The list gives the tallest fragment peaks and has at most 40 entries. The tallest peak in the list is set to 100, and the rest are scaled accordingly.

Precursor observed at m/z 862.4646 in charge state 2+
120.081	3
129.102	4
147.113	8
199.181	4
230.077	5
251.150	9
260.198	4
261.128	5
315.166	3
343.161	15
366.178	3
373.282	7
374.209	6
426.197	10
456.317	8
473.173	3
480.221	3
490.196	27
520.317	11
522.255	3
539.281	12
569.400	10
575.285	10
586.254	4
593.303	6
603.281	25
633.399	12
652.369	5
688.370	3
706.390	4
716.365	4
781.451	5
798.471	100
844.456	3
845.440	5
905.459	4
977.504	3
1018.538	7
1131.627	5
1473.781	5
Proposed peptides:
  LHDNLIISDLENTVK (prob. 99%)
Elemental formula: C75H126N20O26; Bonds covered: 7 of 14; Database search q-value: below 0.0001; Precursor neutral mass: 1722.915 Da; Order taken from the database: L1-H2, S8-V14
Fragment annotation: 129.10 = y1-H2O | 147.11 = y1 | 251.15 = b2 | 366.18 = b3 | 480.22 = b4 | 593.30 = b5 | 706.39 = b6 | 905.46 = y8 | 1018.54 = y9 | 1131.63 = y10 | 1473.78 = y13

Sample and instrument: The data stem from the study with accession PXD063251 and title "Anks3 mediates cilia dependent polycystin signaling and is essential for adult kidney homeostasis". Organism: Mus musculus. Sample conditions: strain: Pkd1 flox/flox; Pax8rtTA; TetOCre; material: primary kidney cell culture; extract: anti-Anks3 immunoprecipitate, 75 kDa gel band. The peptides result from digestion with trypsin. Data acquired on Q Exactive Plus.